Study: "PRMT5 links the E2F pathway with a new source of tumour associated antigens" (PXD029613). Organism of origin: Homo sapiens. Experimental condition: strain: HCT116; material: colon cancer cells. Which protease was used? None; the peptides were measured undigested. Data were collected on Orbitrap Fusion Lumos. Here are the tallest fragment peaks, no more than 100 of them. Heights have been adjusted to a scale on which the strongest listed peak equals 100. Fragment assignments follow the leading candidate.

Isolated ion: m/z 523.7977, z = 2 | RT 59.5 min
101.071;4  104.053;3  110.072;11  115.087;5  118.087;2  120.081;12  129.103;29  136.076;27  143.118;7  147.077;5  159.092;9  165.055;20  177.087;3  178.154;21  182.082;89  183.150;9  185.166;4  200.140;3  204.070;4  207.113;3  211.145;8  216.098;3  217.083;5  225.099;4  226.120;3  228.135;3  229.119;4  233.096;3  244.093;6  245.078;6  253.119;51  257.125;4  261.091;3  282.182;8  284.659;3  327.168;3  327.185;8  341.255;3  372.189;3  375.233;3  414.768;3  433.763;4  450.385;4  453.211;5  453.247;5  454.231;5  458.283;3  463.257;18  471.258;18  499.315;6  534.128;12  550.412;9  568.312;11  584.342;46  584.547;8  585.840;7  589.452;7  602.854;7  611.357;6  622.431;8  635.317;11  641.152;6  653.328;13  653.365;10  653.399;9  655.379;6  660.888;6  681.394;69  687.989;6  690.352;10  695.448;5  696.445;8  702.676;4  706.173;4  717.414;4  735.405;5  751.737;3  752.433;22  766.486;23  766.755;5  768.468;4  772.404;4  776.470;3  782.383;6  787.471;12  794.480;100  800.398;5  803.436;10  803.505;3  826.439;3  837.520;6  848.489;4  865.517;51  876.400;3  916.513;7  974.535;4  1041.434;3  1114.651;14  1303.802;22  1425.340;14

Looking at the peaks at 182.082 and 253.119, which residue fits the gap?
With a residue mass of 71.037, alanine (A) matches the gap of 71.037.

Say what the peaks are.
182.082 = y1 | 253.119 = y2 | 463.257 = y4 | 803.505 = y7 | 244.093 = b2 | 372.189 = b3 | 471.258 = b4 | 584.342 = b5 | 681.394 = b6 | 794.480 = b7 | 865.517 = b8 | 453.247 = b4-H2O | 454.231 = b4-NH3 | 776.470 = b7-H2O | 848.489 = b8-NH3 | 216.098 = a2 | 653.399 = a6 | 766.486 = a7 | 837.520 = a8 | 183.150 = internal LP-CO | 211.145 = internal LP | 282.182 = internal PLA | 341.255 = internal KVL | 136.076 = imm Y

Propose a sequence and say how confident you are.
NEKVLPLAY (0.99)

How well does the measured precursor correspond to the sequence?
Error 0.0 ppm vs. calculated m/z 523.7977.

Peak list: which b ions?
b2, b3, b4, b5, b6, b7 and b8.